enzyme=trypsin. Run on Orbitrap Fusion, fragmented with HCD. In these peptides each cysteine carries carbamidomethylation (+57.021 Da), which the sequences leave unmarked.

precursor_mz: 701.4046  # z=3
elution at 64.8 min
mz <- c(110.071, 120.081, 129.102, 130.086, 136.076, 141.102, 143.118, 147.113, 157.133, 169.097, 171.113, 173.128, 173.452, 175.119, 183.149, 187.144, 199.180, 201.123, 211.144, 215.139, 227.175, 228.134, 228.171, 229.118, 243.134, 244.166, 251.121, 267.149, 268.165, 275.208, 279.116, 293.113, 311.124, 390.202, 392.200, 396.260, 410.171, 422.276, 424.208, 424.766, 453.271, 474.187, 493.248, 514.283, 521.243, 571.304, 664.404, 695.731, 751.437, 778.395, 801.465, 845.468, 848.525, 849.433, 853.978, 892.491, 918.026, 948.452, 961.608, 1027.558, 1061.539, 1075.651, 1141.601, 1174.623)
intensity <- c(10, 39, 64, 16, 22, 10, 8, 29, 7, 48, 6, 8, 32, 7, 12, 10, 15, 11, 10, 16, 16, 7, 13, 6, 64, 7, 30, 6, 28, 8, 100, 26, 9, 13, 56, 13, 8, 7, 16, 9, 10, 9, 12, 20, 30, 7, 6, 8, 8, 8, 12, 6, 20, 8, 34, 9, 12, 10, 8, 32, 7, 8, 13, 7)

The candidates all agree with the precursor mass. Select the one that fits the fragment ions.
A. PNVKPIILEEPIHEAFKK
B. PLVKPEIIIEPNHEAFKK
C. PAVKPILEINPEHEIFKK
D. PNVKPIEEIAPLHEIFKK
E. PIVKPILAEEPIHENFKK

PAVKPILEINPEHEIFKK, candidate C. In terms of matched b and y ions, the counts are 3 for A, 5 for B, 18 for C, 5 for D and 7 for E.

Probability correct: 99%
Ion assignments: 129.102 is y1-H2O, 169.097 is b2, 120.081 is immonium F, 853.978 is y14²⁺, 1027.558 is y8, 147.113 is y1, 268.165 is b3, 514.283 is y8²⁺, 848.525 is b8, 130.086 is y1-NH3, 390.202 is int(EIF), 1141.601 is y9, 396.260 is b4, 918.026 is y15²⁺, 801.465 is y6, 141.102 is a2, 110.071 is immonium H, 453.271 is int(PILE), 424.766 is b8²⁺, 695.731 is p-NH3³⁺, 1075.651 is b10, 275.208 is y2, 961.608 is b9, 422.276 is y3, 571.304 is y9²⁺, 664.404 is y5, 845.468 is y14-NH3²⁺